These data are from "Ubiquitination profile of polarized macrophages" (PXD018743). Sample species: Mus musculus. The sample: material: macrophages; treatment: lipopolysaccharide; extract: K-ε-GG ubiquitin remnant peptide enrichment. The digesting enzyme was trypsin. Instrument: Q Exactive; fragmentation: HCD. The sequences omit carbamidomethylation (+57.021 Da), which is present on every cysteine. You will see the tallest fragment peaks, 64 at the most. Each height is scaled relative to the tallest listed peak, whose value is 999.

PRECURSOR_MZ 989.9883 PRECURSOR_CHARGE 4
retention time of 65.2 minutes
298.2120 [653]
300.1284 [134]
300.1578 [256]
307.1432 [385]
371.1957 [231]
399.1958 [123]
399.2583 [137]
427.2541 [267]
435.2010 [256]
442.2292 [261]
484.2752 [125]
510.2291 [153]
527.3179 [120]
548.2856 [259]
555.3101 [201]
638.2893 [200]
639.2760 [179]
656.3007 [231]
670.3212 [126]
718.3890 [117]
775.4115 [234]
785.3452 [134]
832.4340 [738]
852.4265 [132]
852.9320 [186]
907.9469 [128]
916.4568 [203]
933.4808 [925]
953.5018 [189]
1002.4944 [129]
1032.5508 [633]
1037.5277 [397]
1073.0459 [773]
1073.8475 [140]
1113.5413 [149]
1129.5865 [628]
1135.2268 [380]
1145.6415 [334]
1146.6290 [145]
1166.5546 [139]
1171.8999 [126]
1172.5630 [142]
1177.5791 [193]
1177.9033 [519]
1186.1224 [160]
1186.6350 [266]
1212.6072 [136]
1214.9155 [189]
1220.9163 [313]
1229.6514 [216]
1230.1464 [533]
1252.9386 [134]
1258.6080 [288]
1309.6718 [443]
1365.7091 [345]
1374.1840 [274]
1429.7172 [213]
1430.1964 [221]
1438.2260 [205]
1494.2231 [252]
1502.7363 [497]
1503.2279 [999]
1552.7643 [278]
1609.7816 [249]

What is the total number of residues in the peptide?
Length: 36 residues.

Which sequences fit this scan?
AILEGAGQNVEQECSLLAK[GG]QSNHGYIVTGGGLLQCK
Chance of being right: 90%

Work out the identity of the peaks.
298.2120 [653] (b3)
300.1284 [134] (GQN internal)
300.1578 [256] (n/a)
307.1432 [385] (y2)
371.1957 [231] (n/a)
399.1958 [123] (GQNV internal)
399.2583 [137] (a4)
427.2541 [267] (b4)
435.2010 [256] (y3)
442.2292 [261] (n/a)
484.2752 [125] (b5)
510.2291 [153] (n/a)
527.3179 [120] (a6)
548.2856 [259] (y4)
555.3101 [201] (b6)
638.2893 [200] (n/a)
639.2760 [179] (n/a)
656.3007 [231] (n/a)
670.3212 [126] (n/a)
718.3890 [117] (y6)
775.4115 [234] (y7)
785.3452 [134] (n/a)
832.4340 [738] (y8)
852.4265 [132] (y16++)
852.9320 [186] (y16++ M+1)
907.9469 [128] (y17-NH3++)
916.4568 [203] (y17++)
933.4808 [925] (y9)
953.5018 [189] (b10)
1002.4944 [129] (n/a)
1032.5508 [633] (y10)
1037.5277 [397] (y18++)
1073.0459 [773] (y19++)
1073.8475 [140] (n/a)
1113.5413 [149] (n/a)
1129.5865 [628] (y20++)
1135.2268 [380] (n/a)
1145.6415 [334] (y11)
1146.6290 [145] (n/a)
1166.5546 [139] (n/a)
1171.8999 [126] (n/a)
1172.5630 [142] (n/a)
1177.5791 [193] (y32+++)
1177.9033 [519] (y32+++ M+1)
1186.1224 [160] (y21++)
1186.6350 [266] (n/a)
1212.6072 [136] (n/a)
1214.9155 [189] (n/a)
1220.9163 [313] (n/a)
1229.6514 [216] (y22++)
1230.1464 [533] (y22++ M+1)
1252.9386 [134] (n/a)
1258.6080 [288] (n/a)
1309.6718 [443] (y23++)
1365.7091 [345] (y13)
1374.1840 [274] (y24++)
1429.7172 [213] (n/a)
1430.1964 [221] (n/a)
1438.2260 [205] (y25++)
1494.2231 [252] (y26-NH3++)
1502.7363 [497] (y26++)
1503.2279 [999] (y26++ M+1)
1552.7643 [278] (n/a)
1609.7816 [249] (n/a)

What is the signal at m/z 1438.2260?
m/z 1438.2260 corresponds to y25++, i.e. the last 25 residues (QECSLLAKQSNHGYIVTGGGLLQCK), charge 2+.